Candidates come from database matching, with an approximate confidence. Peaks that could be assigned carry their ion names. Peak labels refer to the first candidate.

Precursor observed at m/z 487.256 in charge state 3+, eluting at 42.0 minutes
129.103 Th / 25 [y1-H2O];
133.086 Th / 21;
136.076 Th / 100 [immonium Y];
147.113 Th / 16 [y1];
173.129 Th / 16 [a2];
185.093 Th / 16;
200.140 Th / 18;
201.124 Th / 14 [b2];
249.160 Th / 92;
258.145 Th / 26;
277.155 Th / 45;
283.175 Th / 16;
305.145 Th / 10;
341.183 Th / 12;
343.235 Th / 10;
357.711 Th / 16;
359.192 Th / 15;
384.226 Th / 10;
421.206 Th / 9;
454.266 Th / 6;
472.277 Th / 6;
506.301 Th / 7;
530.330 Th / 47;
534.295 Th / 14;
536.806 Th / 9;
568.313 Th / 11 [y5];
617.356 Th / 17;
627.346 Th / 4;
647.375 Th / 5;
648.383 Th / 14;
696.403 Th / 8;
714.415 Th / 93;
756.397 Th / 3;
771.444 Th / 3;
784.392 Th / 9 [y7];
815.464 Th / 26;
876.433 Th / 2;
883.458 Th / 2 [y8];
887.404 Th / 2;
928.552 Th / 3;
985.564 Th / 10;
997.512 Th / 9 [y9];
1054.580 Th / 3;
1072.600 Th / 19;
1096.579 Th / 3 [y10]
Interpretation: LSYVNVSEHLNGK, almost certain
Chemical formula: C64H102N18O21; Explained intensity: 25%; Organism: Plasmodium falciparum; Observed mass: 1458.746 Da; Order not shown by the fragments: L1-S2, S7-E8, H9-G12

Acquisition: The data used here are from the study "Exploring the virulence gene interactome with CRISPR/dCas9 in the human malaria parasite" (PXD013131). The sample was obtained from Plasmodium falciparum 3D7. Formaldehyde cross-linked ring-stage parasites, nuclear chromatin sonicated, anti-HA immunoprecipitation of dCas9-3HA, on-bead trypsin/LysC digestion, C18 StageTip desalting; nanoLC-MS/MS data-dependent label-free on Q Exactive HF-X. The sample: strain: 3D7. For digestion, trypsin was used. Note that the data were acquired on Q Exactive HF-X with HCD fragmentation.